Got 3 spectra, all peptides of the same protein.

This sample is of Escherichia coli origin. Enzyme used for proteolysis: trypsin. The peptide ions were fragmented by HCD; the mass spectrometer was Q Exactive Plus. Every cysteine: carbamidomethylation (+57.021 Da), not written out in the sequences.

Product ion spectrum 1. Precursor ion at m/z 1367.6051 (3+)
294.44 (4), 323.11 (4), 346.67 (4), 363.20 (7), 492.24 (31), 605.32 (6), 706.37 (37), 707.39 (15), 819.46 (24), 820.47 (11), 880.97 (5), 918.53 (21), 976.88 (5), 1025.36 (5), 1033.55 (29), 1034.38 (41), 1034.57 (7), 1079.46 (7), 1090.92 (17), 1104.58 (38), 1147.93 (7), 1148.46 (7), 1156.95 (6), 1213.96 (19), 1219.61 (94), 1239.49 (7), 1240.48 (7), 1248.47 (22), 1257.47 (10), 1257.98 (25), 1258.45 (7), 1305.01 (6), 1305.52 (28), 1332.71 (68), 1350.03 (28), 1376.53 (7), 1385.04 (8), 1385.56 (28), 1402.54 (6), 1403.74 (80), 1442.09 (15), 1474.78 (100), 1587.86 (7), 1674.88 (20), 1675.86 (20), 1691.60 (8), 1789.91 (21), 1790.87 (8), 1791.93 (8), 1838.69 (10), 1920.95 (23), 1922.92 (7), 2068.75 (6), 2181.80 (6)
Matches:
* DDTQIHTHMCYCEFNDIMDSIAALDADVITIETSR | very high, 99%
Identified fragments:
294.44 4 n/a
323.11 4 n/a
346.67 4 n/a
363.20 7 y3+
492.24 31 y4+
605.32 6 y5+
706.37 37 y6+
707.39 15 n/a
819.46 24 y7+
820.47 11 n/a
880.97 5 n/a
918.53 21 y8+
976.88 5 b15++
1025.36 5 n/a
1033.55 29 y9+
1034.38 41 b16++
1034.57 7 n/a
1079.46 7 b9+
1090.92 17 b17++
1104.58 38 y10+
1147.93 7 b18-NH3++
1148.46 7 n/a
1156.95 6 n/a
1213.96 19 b19++
1219.61 94 y11+
1239.49 7 b10+
1240.48 7 n/a
1248.47 22 b20-H2O++
1257.47 10 b20++
1257.98 25 b20++ isotope
1258.45 7 n/a
1305.01 6 b21-H2O++
1305.52 28 b21-NH3++
1332.71 68 y12+
1350.03 28 n/a
1376.53 7 b23-NH3++
1385.04 8 b23++
1385.56 28 n/a
1402.54 6 b11+
1403.74 80 y13+
1442.09 15 n/a
1474.78 100 y14+
1587.86 7 y15+
1674.88 20 y16+
1675.86 20 n/a
1691.60 8 b13+
1789.91 21 y17+
1790.87 8 n/a
1791.93 8 n/a
1838.69 10 b14+
1920.95 23 y18+
1922.92 7 n/a
2068.75 6 n/a
2181.80 6 n/a

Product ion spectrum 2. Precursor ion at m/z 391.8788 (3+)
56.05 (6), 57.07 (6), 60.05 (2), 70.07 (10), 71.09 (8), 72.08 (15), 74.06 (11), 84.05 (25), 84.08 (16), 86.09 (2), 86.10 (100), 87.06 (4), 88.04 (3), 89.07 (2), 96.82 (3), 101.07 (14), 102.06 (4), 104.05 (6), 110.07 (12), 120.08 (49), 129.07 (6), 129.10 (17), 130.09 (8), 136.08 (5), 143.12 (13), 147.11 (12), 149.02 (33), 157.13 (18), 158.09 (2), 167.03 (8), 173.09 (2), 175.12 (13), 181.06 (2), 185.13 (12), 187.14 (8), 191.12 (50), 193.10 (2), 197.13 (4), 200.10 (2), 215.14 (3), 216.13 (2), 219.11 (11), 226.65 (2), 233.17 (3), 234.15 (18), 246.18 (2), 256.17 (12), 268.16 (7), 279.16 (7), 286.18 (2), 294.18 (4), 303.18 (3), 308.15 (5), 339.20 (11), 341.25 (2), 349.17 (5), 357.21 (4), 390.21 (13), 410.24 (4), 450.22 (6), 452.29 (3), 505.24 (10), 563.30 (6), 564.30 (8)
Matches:
* LAAITAQDSQR | very high, 98%
Identified fragments:
56.05 6 n/a
57.07 6 n/a
60.05 2 imm S
70.07 10 n/a
71.09 8 n/a
72.08 15 n/a
74.06 11 imm T
84.05 25 imm Q-NH3
84.08 16 n/a
86.09 2 n/a
86.10 100 imm L/I
87.06 4 n/a
88.04 3 imm D
89.07 2 n/a
96.82 3 n/a
101.07 14 imm Q
102.06 4 n/a
104.05 6 n/a
110.07 12 n/a
120.08 49 n/a
129.07 6 n/a
129.10 17 n/a
130.09 8 n/a
136.08 5 n/a
143.12 13 n/a
147.11 12 n/a
149.02 33 n/a
157.13 18 a2+
158.09 2 y1-NH3+
167.03 8 n/a
173.09 2 n/a
175.12 13 y1+
181.06 2 n/a
185.13 12 b2+
187.14 8 n/a
191.12 50 n/a
193.10 2 n/a
197.13 4 n/a
200.10 2 n/a
215.14 3 n/a
216.13 2 n/a
219.11 11 n/a
226.65 2 n/a
233.17 3 n/a
234.15 18 n/a
246.18 2 n/a
256.17 12 b3+
268.16 7 AIT-H2O internal
279.16 7 n/a
286.18 2 AIT internal
294.18 4 n/a
303.18 3 y2+
308.15 5 y5-H2O++
339.20 11 n/a
341.25 2 n/a
349.17 5 n/a
357.21 4 AAIT internal
390.21 13 y3+
410.24 4 n/a
450.22 6 n/a
452.29 3 b5-H2O+
505.24 10 y4+
563.30 6 n/a
564.30 8 n/a

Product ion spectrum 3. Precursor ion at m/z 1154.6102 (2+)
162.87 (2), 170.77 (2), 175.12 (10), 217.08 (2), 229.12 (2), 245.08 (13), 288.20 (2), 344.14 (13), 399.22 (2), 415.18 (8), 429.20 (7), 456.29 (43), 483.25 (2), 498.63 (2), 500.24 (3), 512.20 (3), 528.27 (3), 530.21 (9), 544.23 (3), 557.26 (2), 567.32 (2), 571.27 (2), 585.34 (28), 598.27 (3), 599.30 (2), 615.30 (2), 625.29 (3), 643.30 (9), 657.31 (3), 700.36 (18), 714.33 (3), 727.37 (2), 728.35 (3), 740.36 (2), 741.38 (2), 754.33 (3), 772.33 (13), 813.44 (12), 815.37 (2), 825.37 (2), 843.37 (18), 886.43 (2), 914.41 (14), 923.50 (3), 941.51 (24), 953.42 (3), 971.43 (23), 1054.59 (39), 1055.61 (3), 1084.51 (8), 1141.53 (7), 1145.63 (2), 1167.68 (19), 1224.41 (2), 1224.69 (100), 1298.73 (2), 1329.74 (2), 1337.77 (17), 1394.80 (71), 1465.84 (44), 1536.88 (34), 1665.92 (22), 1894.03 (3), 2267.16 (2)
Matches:
* DEVADLEAAGIGIIQIDEPALR | very high, 99%
Identified fragments:
162.87 2 n/a
170.77 2 n/a
175.12 10 y1+
217.08 2 a2+
229.12 2 EV internal
245.08 13 b2+
288.20 2 y2+
344.14 13 b3+
399.22 2 VADL internal
415.18 8 b4+
429.20 7 ADLE internal
456.29 43 y4+
483.25 2 n/a
498.63 2 n/a
500.24 3 n/a
512.20 3 b5-H2O+
528.27 3 n/a
530.21 9 b5+
544.23 3 n/a
557.26 2 n/a
567.32 2 y5-H2O+
571.27 2 n/a
585.34 28 y5+
598.27 3 n/a
599.30 2 n/a
615.30 2 a6+
625.29 3 b6-H2O+
643.30 9 b6+
657.31 3 n/a
700.36 18 y6+
714.33 3 n/a
727.37 2 n/a
728.35 3 n/a
740.36 2 n/a
741.38 2 n/a
754.33 3 b7-H2O+
772.33 13 b7+
813.44 12 y7+
815.37 2 n/a
825.37 2 b8-H2O+
843.37 18 b8+
886.43 2 n/a
914.41 14 b9+
923.50 3 y8-H2O+
941.51 24 y8+
953.42 3 b10-H2O+
971.43 23 b10+
1054.59 39 y9+
1055.61 3 n/a
1084.51 8 b11+
1141.53 7 b12+
1145.63 2 n/a
1167.68 19 y10+
1224.41 2 n/a
1224.69 100 y11+
1298.73 2 n/a
1329.74 2 n/a
1337.77 17 y12+
1394.80 71 y13+
1465.84 44 y14+
1536.88 34 y15+
1665.92 22 y16+
1894.03 3 y18+
2267.16 2 n/a

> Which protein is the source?
5-methyltetrahydropteroyltriglutamate--homocysteine methyltransferase (metE, Q8X8L5).

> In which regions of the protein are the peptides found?
LAAITAQDSQR (396-406), DEVADLEAAGIGIIQIDEPALR (583-604), DDTQIHTHMCYCEFNDIMDSIAALDADVITIETSR (634-668).

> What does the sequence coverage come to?
The peptides include 68 of the 753 residues of the protein (9%).